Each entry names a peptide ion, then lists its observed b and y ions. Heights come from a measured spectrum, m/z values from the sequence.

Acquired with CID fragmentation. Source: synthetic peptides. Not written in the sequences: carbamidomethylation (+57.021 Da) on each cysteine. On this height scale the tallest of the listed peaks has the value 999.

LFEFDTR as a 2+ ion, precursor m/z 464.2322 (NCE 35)
productMz 175.119 | rel 5 | ann y1
productMz 261.160 | rel 402 | ann b2
productMz 269.635 | rel 1 | ann y4²⁺
productMz 276.167 | rel 195 | ann y2
productMz 334.156 | rel 2 | ann y5²⁺
productMz 390.202 | rel 112 | ann b3
productMz 391.194 | rel 82 | ann y3
productMz 407.690 | rel 24 | ann y6²⁺
productMz 537.271 | rel 26 | ann b4
productMz 538.262 | rel 253 | ann y4
productMz 652.298 | rel 129 | ann b5
productMz 667.305 | rel 999 | ann y5
productMz 753.345 | rel 4 | ann b6
productMz 814.373 | rel 63 | ann y6

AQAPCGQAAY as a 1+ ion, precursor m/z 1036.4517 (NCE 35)
productMz 368.193 | rel 3 | ann b4
productMz 452.214 | rel 3 | ann y4
productMz 509.235 | rel 4 | ann y5
productMz 528.224 | rel 16 | ann b5
productMz 585.245 | rel 162 | ann b6
productMz 669.266 | rel 13 | ann y6
productMz 713.304 | rel 152 | ann b7
productMz 766.319 | rel 999 | ann y7
productMz 784.341 | rel 256 | ann b8
productMz 837.356 | rel 528 | ann y8
productMz 855.378 | rel 608 | ann b9
productMz 965.415 | rel 3 | ann y9

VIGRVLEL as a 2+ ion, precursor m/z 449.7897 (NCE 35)
productMz 132.102 | rel 39 | ann y1
productMz 213.160 | rel 244 | ann b2
productMz 261.145 | rel 99 | ann y2
productMz 270.181 | rel 3 | ann b3
productMz 319.721 | rel 16 | ann b6²⁺
productMz 374.229 | rel 31 | ann y3
productMz 384.242 | rel 453 | ann b7²⁺
productMz 400.255 | rel 43 | ann y7²⁺
productMz 426.282 | rel 91 | ann b4
productMz 473.297 | rel 17 | ann y4
productMz 525.351 | rel 49 | ann b5
productMz 629.398 | rel 7 | ann y5
productMz 638.435 | rel 406 | ann b6
productMz 686.420 | rel 999 | ann y6
productMz 767.477 | rel 328 | ann b7
productMz 799.504 | rel 46 | ann y7

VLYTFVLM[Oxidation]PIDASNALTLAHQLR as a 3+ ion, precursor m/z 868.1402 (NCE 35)
productMz 277.164 | rel 4 | ann y4²⁺
productMz 288.203 | rel 8 | ann y2
productMz 369.224 | rel 4 | ann y6²⁺
productMz 376.223 | rel 14 | ann b3
productMz 416.262 | rel 12 | ann y3
productMz 419.748 | rel 6 | ann y7²⁺
productMz 476.290 | rel 5 | ann y8²⁺
productMz 477.271 | rel 22 | ann b4
productMz 553.320 | rel 28 | ann y4
productMz 612.346 | rel 9 | ann y11²⁺
productMz 624.339 | rel 106 | ann b5
productMz 624.358 | rel 106 | ann y5
productMz 647.865 | rel 26 | ann y12²⁺
productMz 705.378 | rel 139 | ann y13²⁺
productMz 723.408 | rel 131 | ann b6
productMz 737.442 | rel 46 | ann y6
productMz 761.920 | rel 30 | ann y14²⁺
productMz 810.447 | rel 999 | ann y15²⁺
productMz 836.492 | rel 139 | ann b7
productMz 838.489 | rel 54 | ann y7
productMz 883.965 | rel 480 | ann y16²⁺
productMz 940.507 | rel 767 | ann y17²⁺
productMz 951.573 | rel 21 | ann y8
productMz 983.527 | rel 163 | ann b8
productMz 990.041 | rel 522 | ann y18²⁺
productMz 1022.611 | rel 13 | ann y9
productMz 1063.575 | rel 238 | ann y19²⁺
productMz 1080.580 | rel 12 | ann b9
productMz 1114.099 | rel 178 | ann y20²⁺
productMz 1136.653 | rel 6 | ann y10
productMz 1158.109 | rel 11 | ann b21²⁺
productMz 1193.664 | rel 12 | ann b10
productMz 1195.630 | rel 100 | ann y21²⁺
productMz 1214.651 | rel 8 | ann b22²⁺
productMz 1223.686 | rel 8 | ann y11
productMz 1252.172 | rel 3 | ann y22²⁺
productMz 1294.723 | rel 7 | ann y12
productMz 1308.691 | rel 7 | ann b11
productMz 1379.728 | rel 4 | ann b12
productMz 1409.750 | rel 9 | ann y13
productMz 1466.760 | rel 1 | ann b13
productMz 1522.834 | rel 1 | ann y14
productMz 1580.803 | rel 1 | ann b14
productMz 1619.886 | rel 1 | ann y15
productMz 1766.922 | rel 1 | ann y16

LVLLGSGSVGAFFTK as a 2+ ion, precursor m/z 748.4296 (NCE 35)
productMz 213.160 | rel 28 | ann b2
productMz 248.160 | rel 63 | ann y2
productMz 326.244 | rel 251 | ann b3
productMz 385.216 | rel 6 | ann y7²⁺
productMz 395.229 | rel 255 | ann y3
productMz 439.328 | rel 139 | ann b4
productMz 457.243 | rel 5 | ann y9²⁺
productMz 496.349 | rel 79 | ann b5
productMz 500.759 | rel 6 | ann y10²⁺
productMz 529.269 | rel 16 | ann y11²⁺
productMz 542.297 | rel 277 | ann y4
productMz 583.381 | rel 129 | ann b6
productMz 585.811 | rel 101 | ann y12²⁺
productMz 613.334 | rel 150 | ann y5
productMz 640.403 | rel 67 | ann b7
productMz 642.353 | rel 624 | ann y13²⁺
productMz 670.356 | rel 547 | ann y6
productMz 691.888 | rel 35 | ann y14²⁺
productMz 727.435 | rel 81 | ann b8
productMz 769.424 | rel 163 | ann y7
productMz 826.503 | rel 109 | ann b9
productMz 856.456 | rel 167 | ann y8
productMz 883.525 | rel 65 | ann b10
productMz 913.478 | rel 353 | ann y9
productMz 954.562 | rel 120 | ann b11
productMz 1000.510 | rel 309 | ann y10
productMz 1057.531 | rel 999 | ann y11
productMz 1101.630 | rel 129 | ann b12
productMz 1170.615 | rel 245 | ann y12
productMz 1248.699 | rel 81 | ann b13
productMz 1283.699 | rel 112 | ann y13
productMz 1349.746 | rel 39 | ann b14
productMz 1382.768 | rel 2 | ann y14

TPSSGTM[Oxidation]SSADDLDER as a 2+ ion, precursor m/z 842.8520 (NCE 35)
productMz 286.140 | rel 58 | ann b3
productMz 304.162 | rel 718 | ann y2
productMz 373.172 | rel 36 | ann b4
productMz 419.188 | rel 160 | ann y3
productMz 430.193 | rel 44 | ann b5
productMz 504.217 | rel 5 | ann y9²⁺
productMz 531.241 | rel 77 | ann b6
productMz 532.273 | rel 399 | ann y4
productMz 577.735 | rel 26 | ann y10²⁺
productMz 628.259 | rel 64 | ann y11²⁺
productMz 647.299 | rel 627 | ann y5
productMz 656.770 | rel 49 | ann y12²⁺
productMz 678.276 | rel 46 | ann b7
productMz 700.286 | rel 128 | ann y13²⁺
productMz 743.802 | rel 570 | ann y14²⁺
productMz 762.326 | rel 385 | ann y6
productMz 765.308 | rel 68 | ann b8
productMz 792.328 | rel 778 | ann y15²⁺
productMz 833.364 | rel 999 | ann y7
productMz 852.340 | rel 11 | ann b9
productMz 920.396 | rel 593 | ann y8
productMz 923.378 | rel 56 | ann b10
productMz 1007.428 | rel 808 | ann y9
productMz 1038.404 | rel 335 | ann b11
productMz 1153.431 | rel 282 | ann b12
productMz 1154.463 | rel 451 | ann y10
productMz 1255.511 | rel 176 | ann y11
productMz 1266.515 | rel 65 | ann b13
productMz 1312.532 | rel 311 | ann y12
productMz 1381.542 | rel 621 | ann b14
productMz 1399.564 | rel 314 | ann y13
productMz 1486.596 | rel 176 | ann y14
productMz 1510.585 | rel 45 | ann b15

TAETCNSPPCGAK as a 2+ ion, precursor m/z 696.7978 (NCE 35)
productMz 218.150 | rel 7 | ann y2
productMz 275.171 | rel 65 | ann y3
productMz 302.135 | rel 50 | ann b3
productMz 315.157 | rel 2 | ann y6²⁺
productMz 403.182 | rel 45 | ann b4
productMz 435.202 | rel 26 | ann y4
productMz 495.710 | rel 28 | ann y9²⁺
productMz 532.255 | rel 111 | ann y5
productMz 546.234 | rel 177 | ann y10²⁺
productMz 563.213 | rel 53 | ann b5
productMz 610.755 | rel 299 | ann y11²⁺
productMz 629.308 | rel 999 | ann y6
productMz 646.274 | rel 28 | ann y12²⁺
productMz 677.256 | rel 76 | ann b6
productMz 716.340 | rel 283 | ann y7
productMz 764.288 | rel 214 | ann b7
productMz 830.383 | rel 241 | ann y8
productMz 861.341 | rel 22 | ann b8
productMz 958.393 | rel 9 | ann b9
productMz 990.413 | rel 211 | ann y9
productMz 1091.461 | rel 281 | ann y10
productMz 1118.424 | rel 57 | ann b10
productMz 1175.446 | rel 12 | ann b11
productMz 1220.503 | rel 58 | ann y11
productMz 1246.483 | rel 85 | ann b12
productMz 1291.541 | rel 1 | ann y12

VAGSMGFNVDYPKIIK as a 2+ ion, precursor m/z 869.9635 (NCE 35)
productMz 260.197 | rel 58 | ann y2
productMz 315.166 | rel 17 | ann b4
productMz 373.281 | rel 70 | ann y3
productMz 446.207 | rel 44 | ann b5
productMz 488.297 | rel 66 | ann y8²⁺
productMz 501.376 | rel 74 | ann y4
productMz 503.228 | rel 69 | ann b6
productMz 545.319 | rel 23 | ann y9²⁺
productMz 598.429 | rel 424 | ann y5
productMz 647.364 | rel 134 | ann y11²⁺
productMz 650.297 | rel 77 | ann b7
productMz 683.827 | rel 63 | ann b13²⁺
productMz 712.884 | rel 168 | ann y12²⁺
productMz 740.369 | rel 195 | ann b14²⁺
productMz 756.400 | rel 307 | ann y13²⁺
productMz 761.492 | rel 999 | ann y6
productMz 764.340 | rel 175 | ann b8
productMz 784.911 | rel 669 | ann y14²⁺
productMz 820.429 | rel 252 | ann y15²⁺
productMz 863.408 | rel 38 | ann b9
productMz 876.519 | rel 218 | ann y7
productMz 975.587 | rel 171 | ann y8
productMz 978.435 | rel 524 | ann b10
productMz 1089.630 | rel 410 | ann y9
productMz 1141.498 | rel 126 | ann b11
productMz 1236.699 | rel 194 | ann y10
productMz 1238.551 | rel 55 | ann b12
productMz 1293.720 | rel 462 | ann y11
productMz 1366.646 | rel 29 | ann b13
productMz 1424.761 | rel 57 | ann y12
productMz 1479.730 | rel 168 | ann b14
productMz 1511.793 | rel 10 | ann y13
productMz 1568.814 | rel 8 | ann y14
productMz 1592.814 | rel 137 | ann b15

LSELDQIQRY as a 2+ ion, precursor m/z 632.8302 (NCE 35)
productMz 182.081 | rel 6 | ann y1
productMz 201.123 | rel 45 | ann b2
productMz 330.166 | rel 200 | ann b3
productMz 338.182 | rel 774 | ann y2
productMz 354.195 | rel 1 | ann y5²⁺
productMz 411.709 | rel 15 | ann y6²⁺
productMz 443.250 | rel 185 | ann b4
productMz 466.241 | rel 920 | ann y3
productMz 468.251 | rel 67 | ann y7²⁺
productMz 542.293 | rel 999 | ann b9²⁺
productMz 558.277 | rel 235 | ann b5
productMz 576.288 | rel 88 | ann y9²⁺
productMz 579.325 | rel 397 | ann y4
productMz 686.336 | rel 177 | ann b6
productMz 707.383 | rel 391 | ann y5
productMz 799.420 | rel 373 | ann b7
productMz 822.410 | rel 773 | ann y6
productMz 927.478 | rel 340 | ann b8
productMz 935.495 | rel 344 | ann y7
productMz 1064.537 | rel 195 | ann y8
productMz 1083.579 | rel 47 | ann b9
productMz 1151.569 | rel 54 | ann y9

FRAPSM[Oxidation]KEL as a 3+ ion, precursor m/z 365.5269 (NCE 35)
productMz 132.102 | rel 89 | ann y1
productMz 152.592 | rel 3 | ann b2²⁺
productMz 188.111 | rel 12 | ann b3²⁺
productMz 195.123 | rel 6 | ann y3²⁺
productMz 236.637 | rel 50 | ann b4²⁺
productMz 261.145 | rel 8 | ann y2
productMz 268.641 | rel 36 | ann y4²⁺
productMz 280.153 | rel 209 | ann b5²⁺
productMz 304.177 | rel 80 | ann b2
productMz 312.157 | rel 1 | ann y5²⁺
productMz 353.671 | rel 498 | ann b6²⁺
productMz 360.683 | rel 4 | ann y6²⁺
productMz 375.214 | rel 152 | ann b3
productMz 389.239 | rel 111 | ann y3
productMz 396.202 | rel 87 | ann y7²⁺
productMz 417.718 | rel 36 | ann b7²⁺
productMz 472.267 | rel 13 | ann b4
productMz 474.253 | rel 148 | ann y8²⁺
productMz 482.239 | rel 999 | ann b8²⁺
productMz 536.275 | rel 175 | ann y4
productMz 559.299 | rel 33 | ann b5
productMz 623.307 | rel 51 | ann y5
productMz 706.334 | rel 11 | ann b6
productMz 720.360 | rel 3 | ann y6
productMz 791.397 | rel 1 | ann y7
productMz 834.429 | rel 4 | ann b7

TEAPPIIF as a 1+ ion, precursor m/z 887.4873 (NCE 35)
productMz 279.170 | rel 3 | ann y2
productMz 302.135 | rel 2 | ann b3
productMz 399.187 | rel 6 | ann b4
productMz 489.307 | rel 21 | ann y4
productMz 496.240 | rel 2 | ann b5
productMz 586.360 | rel 800 | ann y5
productMz 609.324 | rel 196 | ann b6
productMz 657.397 | rel 217 | ann y6
productMz 722.408 | rel 999 | ann b7
productMz 786.440 | rel 2 | ann y7

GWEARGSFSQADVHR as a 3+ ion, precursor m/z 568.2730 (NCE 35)
productMz 175.119 | rel 36 | ann y1
productMz 206.127 | rel 30 | ann y3²⁺
productMz 244.108 | rel 191 | ann b2
productMz 263.640 | rel 29 | ann y4²⁺
productMz 299.159 | rel 47 | ann y5²⁺
productMz 312.178 | rel 91 | ann y2
productMz 329.159 | rel 3 | ann b6²⁺
productMz 363.188 | rel 37 | ann y6²⁺
productMz 373.151 | rel 30 | ann b3
productMz 406.704 | rel 122 | ann y7²⁺
productMz 411.246 | rel 176 | ann y3
productMz 444.188 | rel 25 | ann b4
productMz 446.209 | rel 41 | ann b8²⁺
productMz 480.238 | rel 84 | ann y8²⁺
productMz 489.725 | rel 85 | ann b9²⁺
productMz 523.754 | rel 17 | ann y9²⁺
productMz 526.273 | rel 427 | ann y4
productMz 552.265 | rel 52 | ann y10²⁺
productMz 553.754 | rel 116 | ann b10²⁺
productMz 589.273 | rel 78 | ann b11²⁺
productMz 597.310 | rel 487 | ann y5
productMz 600.289 | rel 57 | ann b5
productMz 630.316 | rel 71 | ann y11²⁺
productMz 646.786 | rel 64 | ann b12²⁺
productMz 657.310 | rel 118 | ann b6
productMz 665.834 | rel 383 | ann y12²⁺
productMz 696.321 | rel 26 | ann b13²⁺
productMz 725.369 | rel 154 | ann y6
productMz 730.355 | rel 999 | ann y13²⁺
productMz 744.342 | rel 81 | ann b7
productMz 764.850 | rel 172 | ann b14²⁺
productMz 812.401 | rel 89 | ann y7
productMz 823.395 | rel 3 | ann y14²⁺
productMz 891.411 | rel 173 | ann b8
productMz 959.469 | rel 17 | ann y8
productMz 978.443 | rel 72 | ann b9
productMz 1046.501 | rel 1 | ann y9
productMz 1103.523 | rel 2 | ann y10
productMz 1106.501 | rel 35 | ann b10
productMz 1177.538 | rel 15 | ann b11
productMz 1292.565 | rel 18 | ann b12
productMz 1330.661 | rel 1 | ann y12
productMz 1391.634 | rel 4 | ann b13

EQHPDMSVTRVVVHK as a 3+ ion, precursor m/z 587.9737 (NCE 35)
productMz 198.087 | rel 1 | ann b3²⁺
productMz 258.108 | rel 31 | ann b2
productMz 284.172 | rel 17 | ann y2
productMz 291.192 | rel 1 | ann y5²⁺
productMz 304.127 | rel 5 | ann b5²⁺
productMz 369.243 | rel 9 | ann y6²⁺
productMz 383.240 | rel 14 | ann y3
productMz 395.167 | rel 130 | ann b3
productMz 413.163 | rel 9 | ann b7²⁺
productMz 419.767 | rel 7 | ann y7²⁺
productMz 469.301 | rel 19 | ann y8²⁺
productMz 482.309 | rel 177 | ann y4
productMz 512.817 | rel 28 | ann y9²⁺
productMz 513.221 | rel 28 | ann b9²⁺
productMz 578.337 | rel 372 | ann y10²⁺
productMz 635.850 | rel 28 | ann y11²⁺
productMz 684.377 | rel 999 | ann y12²⁺
productMz 690.340 | rel 56 | ann b12²⁺
productMz 737.478 | rel 16 | ann y6
productMz 738.288 | rel 4 | ann b6
productMz 739.875 | rel 49 | ann b13²⁺
productMz 752.906 | rel 486 | ann y13²⁺
productMz 808.404 | rel 291 | ann b14²⁺
productMz 816.936 | rel 18 | ann y14²⁺
productMz 825.320 | rel 17 | ann b7
productMz 838.526 | rel 11 | ann y7
productMz 924.388 | rel 12 | ann b8
productMz 1024.626 | rel 2 | ann y9
productMz 1181.537 | rel 1 | ann b10
productMz 1280.605 | rel 1 | ann b11